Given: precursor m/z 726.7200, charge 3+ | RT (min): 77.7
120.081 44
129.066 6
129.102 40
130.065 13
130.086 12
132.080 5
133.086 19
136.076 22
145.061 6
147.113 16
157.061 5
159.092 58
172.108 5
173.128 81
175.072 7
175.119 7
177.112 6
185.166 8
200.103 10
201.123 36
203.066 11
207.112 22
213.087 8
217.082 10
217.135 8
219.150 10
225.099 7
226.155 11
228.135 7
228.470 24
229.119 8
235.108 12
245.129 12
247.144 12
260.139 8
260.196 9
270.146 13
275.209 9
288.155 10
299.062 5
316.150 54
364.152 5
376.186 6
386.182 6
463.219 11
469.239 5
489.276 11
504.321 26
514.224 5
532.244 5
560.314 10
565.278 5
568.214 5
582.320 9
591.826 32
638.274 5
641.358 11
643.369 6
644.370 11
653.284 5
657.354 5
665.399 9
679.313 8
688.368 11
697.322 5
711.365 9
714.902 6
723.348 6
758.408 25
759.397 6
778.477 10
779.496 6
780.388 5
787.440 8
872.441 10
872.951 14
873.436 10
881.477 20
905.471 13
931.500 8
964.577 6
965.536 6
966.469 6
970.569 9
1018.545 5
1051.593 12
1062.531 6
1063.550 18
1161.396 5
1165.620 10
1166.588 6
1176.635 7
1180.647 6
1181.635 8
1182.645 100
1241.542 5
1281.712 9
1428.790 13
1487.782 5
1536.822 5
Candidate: SLSFSEVFVPDLVNGPTNKK
ID confidence: 99%
Other candidates: n/a
Explained intensity: 39%; Cleavages seen: 10 of 19; Source protein: Exonuclease 1 (EXO1, Q9UQ84); Position in protein: 452-471; Organism: Homo sapiens
Peak identities:
147.113  y1
275.209  y2
644.370  y6
758.408  y7
970.569  y9
1182.645  y11
591.826  y11(2+)
1281.712  y12
641.358  y12(2+)
1428.790  y13
714.902  y13(2+)
201.123  b2
288.155  b3
129.102  y1-H2O
130.086  y1-NH3
1165.620  y11-NH3
270.146  b3-H2O
173.128  a2
364.152  FSE internal
376.186  EVF internal
463.219  FSEV internal
120.081  F immonium
Probable co-eluting peptide: SDLVPKENLESWLNYLKK [z=3] - b2 203.066, b3 316.150, y5 665.399, y6 778.477, y8 1051.593

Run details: Sample source (organism): Homo sapiens. Sample conditions: strain: HEK-293T; material: nuclear extract; extract: mNeonGreen-Trap immunoprecipitation. Proteins were subjected to digestion with trypsin. How were the spectra acquired? On Orbitrap Exploris 480, using HCD.